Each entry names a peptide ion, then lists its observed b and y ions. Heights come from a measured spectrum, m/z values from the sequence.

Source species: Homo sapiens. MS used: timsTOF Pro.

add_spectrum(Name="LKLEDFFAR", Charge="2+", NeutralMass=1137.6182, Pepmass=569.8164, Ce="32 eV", peakList=[
    (540.293,384,"y4"),
    (655.320,394,"y5"),
    (784.362,1000,"y6"),
    (893.477,253,"b7"),
    (897.446,514,"y7"),
    (1025.542,225,"y8")
])

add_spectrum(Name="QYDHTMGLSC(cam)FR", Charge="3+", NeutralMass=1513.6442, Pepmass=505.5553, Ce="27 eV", peakList=[
    (322.187,713,"y2"),
    (482.218,533,"y3"),
    (517.224,672,"b9^2"),
    (569.250,672,"y4"),
    (612.268,672,"y10^2"),
    (645.263,443,"b5"),
    (682.334,344,"y5"),
    (693.800,779,"y11^2"),
    (739.356,1000,"y6"),
    (833.325,729,"b7"),
    (870.396,443,"y7"),
    (971.444,434,"y8")
])

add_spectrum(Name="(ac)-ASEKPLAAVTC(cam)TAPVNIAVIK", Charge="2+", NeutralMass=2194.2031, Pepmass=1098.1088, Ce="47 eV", peakList=[
    (260.197,748,"y2"),
    (430.302,841,"y4"),
    (458.225,607,"b4"),
    (543.386,570,"y5"),
    (657.429,467,"y6"),
    (668.361,832,"b6"),
    (739.398,626,"b7"),
    (756.498,916,"y7"),
    (853.551,1000,"y8"),
    (909.504,112,"b9"),
    (924.588,766,"y9"),
    (1010.552,252,"b10"),
    (1286.714,84,"y12"),
    (1456.819,486,"y14")
])

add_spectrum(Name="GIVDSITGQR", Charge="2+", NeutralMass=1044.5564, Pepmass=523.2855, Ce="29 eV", peakList=[
    (270.181,161,"b3"),
    (303.178,225,"y2"),
    (360.199,50,"y3"),
    (385.208,185,"b4"),
    (461.247,652,"y4"),
    (472.240,339,"b5"),
    (574.331,268,"y5"),
    (585.324,218,"b6"),
    (661.363,611,"y6"),
    (776.390,1000,"y7"),
    (875.458,405,"y8")
])

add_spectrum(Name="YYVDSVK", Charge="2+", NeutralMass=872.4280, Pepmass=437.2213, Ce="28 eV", peakList=[
    (327.134,170,"b2"),
    (333.213,305,"y3"),
    (448.240,1000,"y4"),
    (547.309,566,"y5"),
    (628.261,26,"b5"),
    (710.372,633,"y6")
])

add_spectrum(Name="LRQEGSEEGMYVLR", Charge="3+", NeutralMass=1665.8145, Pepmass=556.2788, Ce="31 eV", peakList=[
    (387.271,594,"y3"),
    (527.294,624,"b4"),
    (542.261,812,"y9^2"),
    (550.335,555,"y4"),
    (584.315,960,"b5"),
    (671.347,416,"b6"),
    (681.375,832,"y5"),
    (738.397,436,"y6"),
    (777.372,1000,"y13^2"),
    (800.390,812,"b7"),
    (867.439,733,"y7"),
    (929.432,634,"b8"),
    (986.454,782,"b9")
])

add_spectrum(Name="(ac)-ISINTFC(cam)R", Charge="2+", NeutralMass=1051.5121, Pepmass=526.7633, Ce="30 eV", peakList=[
    (243.134,942,"b2"),
    (571.309,1000,"b5"),
    (583.266,562,"y4"),
    (697.309,405,"y5"),
    (810.393,455,"y6"),
    (897.425,983,"y7")
])

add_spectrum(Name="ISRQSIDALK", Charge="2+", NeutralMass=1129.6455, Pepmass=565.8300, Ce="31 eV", peakList=[
    (446.261,289,"y4"),
    (485.283,456,"b4"),
    (646.377,543,"y6"),
    (685.399,305,"b6"),
    (871.463,305,"b8"),
    (930.537,319,"y8"),
    (1017.569,1000,"y9")
])

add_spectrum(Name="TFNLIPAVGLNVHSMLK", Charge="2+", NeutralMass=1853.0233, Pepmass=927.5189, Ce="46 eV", peakList=[
    (363.166,346,"b3"),
    (476.250,1000,"b4"),
    (589.334,525,"b5"),
    (615.328,38,"y5"),
    (686.387,209,"b6"),
    (828.440,243,"y7"),
    (856.493,452,"b8"),
    (998.545,304,"y9"),
    (1168.651,171,"y11"),
    (1265.703,346,"y12"),
    (1378.787,255,"y13")
])